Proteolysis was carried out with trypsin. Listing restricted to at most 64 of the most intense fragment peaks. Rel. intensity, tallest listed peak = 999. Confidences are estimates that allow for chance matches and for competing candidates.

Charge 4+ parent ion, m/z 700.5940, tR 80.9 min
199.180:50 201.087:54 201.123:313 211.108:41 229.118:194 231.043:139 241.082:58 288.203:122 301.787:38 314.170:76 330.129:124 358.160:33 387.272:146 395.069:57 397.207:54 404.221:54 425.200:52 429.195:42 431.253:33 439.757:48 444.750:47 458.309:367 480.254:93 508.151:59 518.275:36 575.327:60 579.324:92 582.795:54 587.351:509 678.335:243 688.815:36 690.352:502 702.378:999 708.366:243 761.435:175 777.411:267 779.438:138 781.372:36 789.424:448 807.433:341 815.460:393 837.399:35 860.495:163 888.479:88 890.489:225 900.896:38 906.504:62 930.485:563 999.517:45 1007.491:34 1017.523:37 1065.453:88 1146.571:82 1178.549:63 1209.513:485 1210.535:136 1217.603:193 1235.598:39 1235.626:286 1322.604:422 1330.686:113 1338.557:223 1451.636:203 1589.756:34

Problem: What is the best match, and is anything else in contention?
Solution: EVVKHDVVEEAILC(gsh)DIDEAVIR
ID confidence: high

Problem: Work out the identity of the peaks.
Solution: 702.378: y6+; 930.485: y8+; 587.351: y5+; 690.352: b6-H2O+; 789.424: b7-H2O+; 815.460: y7+; 458.309: y4+; 807.433: b7+; 201.123: a2+; 1235.626: b11+; 708.366: b6+; 1338.557: y9+; 1451.636: y10+; 229.118: b2+; 1217.603: b11-H2O+; 387.272: y3+; 779.438: a7+; 330.129: int. EEA; 288.203: y2+; 1330.686: b12-H2O+; 480.254: int. VKHD; 1146.571: b10-H2O+; 314.170: int. DVV; 906.504: b8+; 575.327: b5-H2O+; 582.795: b10++; 201.087: int. EA; 404.221: b7++; 444.750: b8-H2O++; 429.195: int. VEEA; 211.108: b2-H2O+; 1017.523: b9-H2O+; 518.275: b9++; 358.160: int. VEE

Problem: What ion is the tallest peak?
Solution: The identity of the m/z 702.378 peak is y6+: the last 6 residues (DEAVIR), charge 1+.

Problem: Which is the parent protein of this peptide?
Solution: PABS domain-containing protein (SMACR_06606, A0A8S8ZQ55), residues 103 to 124.

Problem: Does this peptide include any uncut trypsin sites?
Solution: 1; cleavage was missed after K4.

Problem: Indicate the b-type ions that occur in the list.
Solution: b2, b6, b7, b8, b9, b10 and b11.